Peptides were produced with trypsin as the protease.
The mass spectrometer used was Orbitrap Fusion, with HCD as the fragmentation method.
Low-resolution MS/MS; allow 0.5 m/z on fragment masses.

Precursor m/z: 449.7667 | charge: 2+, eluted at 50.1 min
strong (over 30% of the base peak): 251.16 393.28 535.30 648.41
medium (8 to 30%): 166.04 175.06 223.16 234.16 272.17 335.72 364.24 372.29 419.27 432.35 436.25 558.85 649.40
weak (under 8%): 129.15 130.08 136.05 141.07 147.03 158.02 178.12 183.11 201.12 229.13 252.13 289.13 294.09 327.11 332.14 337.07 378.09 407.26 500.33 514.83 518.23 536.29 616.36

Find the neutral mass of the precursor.
Subtract 1.00728 from the m/z and multiply the result by 2: 897.519 Da.

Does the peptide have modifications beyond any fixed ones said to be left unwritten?
No, none.

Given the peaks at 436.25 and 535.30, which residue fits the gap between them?
The peaks are 99.05 apart, matching valine (V) with residue mass 99.07.

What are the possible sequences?
#1 LHLVFGGR (almost certain, 99%)

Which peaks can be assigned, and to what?
175.06  y1
289.13  y3
436.25  y4
535.30  y5
648.41  y6
393.28  y7^2
251.16  b2
364.24  b3
158.02  y1-17
272.17  y3-17
419.27  y4-17
518.23  y5-17
234.16  b2-17
223.16  a2
536.29  y5 isotope

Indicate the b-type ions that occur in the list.
b2 and b3.

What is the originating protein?
DUF4170 domain-containing protein (HKX05_01685, A0A147J9S0, Sphingomonas sanguinis), residues 4 to 11; number of other genes with the same peptide: 3.

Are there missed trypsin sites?
No missed sites.